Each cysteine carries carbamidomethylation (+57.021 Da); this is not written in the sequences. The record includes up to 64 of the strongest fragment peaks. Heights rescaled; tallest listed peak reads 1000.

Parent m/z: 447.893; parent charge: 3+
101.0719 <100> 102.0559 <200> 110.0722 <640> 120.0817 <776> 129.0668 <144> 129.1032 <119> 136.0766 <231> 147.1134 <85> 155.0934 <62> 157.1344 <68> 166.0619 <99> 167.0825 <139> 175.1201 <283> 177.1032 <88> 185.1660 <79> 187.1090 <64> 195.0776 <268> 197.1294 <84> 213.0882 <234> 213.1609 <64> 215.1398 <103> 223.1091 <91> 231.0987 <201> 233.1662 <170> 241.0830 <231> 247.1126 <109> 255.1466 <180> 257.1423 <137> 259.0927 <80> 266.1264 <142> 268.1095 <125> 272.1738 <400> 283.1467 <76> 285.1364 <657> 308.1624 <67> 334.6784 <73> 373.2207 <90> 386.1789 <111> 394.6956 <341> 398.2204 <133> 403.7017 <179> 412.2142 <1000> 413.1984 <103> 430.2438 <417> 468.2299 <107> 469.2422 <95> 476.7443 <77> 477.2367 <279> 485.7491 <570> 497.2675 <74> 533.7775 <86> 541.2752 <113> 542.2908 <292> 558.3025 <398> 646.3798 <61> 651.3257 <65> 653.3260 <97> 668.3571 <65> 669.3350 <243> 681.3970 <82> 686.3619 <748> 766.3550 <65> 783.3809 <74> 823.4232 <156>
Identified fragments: 175.1201 -> y1+ +R | 272.1738 -> y2+ +P | 373.2207 -> y3+ +T | 430.2438 -> y4+ +G | 558.3025 -> y5+ +Q | 686.3619 -> y6+ +Q | 823.4232 -> y7+ +H | 412.2142 -> y7++ | 485.7491 -> y8++ +F | 542.2908 -> y9++ +L | 259.0927 -> b2+ +EE | 255.1466 -> y2-NH3+ | 541.2752 -> y5-NH3+ | 668.3571 -> y6-H2O+ | 669.3350 -> y6-NH3+ | 334.6784 -> y6-H2O++ | 403.7017 -> y7-NH3++ | 476.7443 -> y8-H2O++ | 477.2367 -> y8-NH3++ | 533.7775 -> y9-NH3++ | 241.0830 -> b2-H2O+ | 766.3550 -> b6-H2O+ | 102.0559 -> a1+ | 231.0987 -> a2+ | 257.1423 -> FH-CO internal | 266.1264 -> HQ internal | 285.1364 -> FH internal | 398.2204 -> LFH internal | 413.1984 -> FHQ internal | 101.0719 -> Q immonium | 110.0722 -> H immonium | 120.0817 -> F immonium
Assignment: EELFHQQGTPR (0.99)
Modifications: none
Elemental formula: C58H88N18O19
Backbone bonds with an ion: 9 of 10
Organism: Homo sapiens
Neutral mass: 1340.657 Da

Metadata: The sample originates from Homo sapiens. The sample: method: Q Exactive, LC-MS/MS. The method of fragmentation was HCD.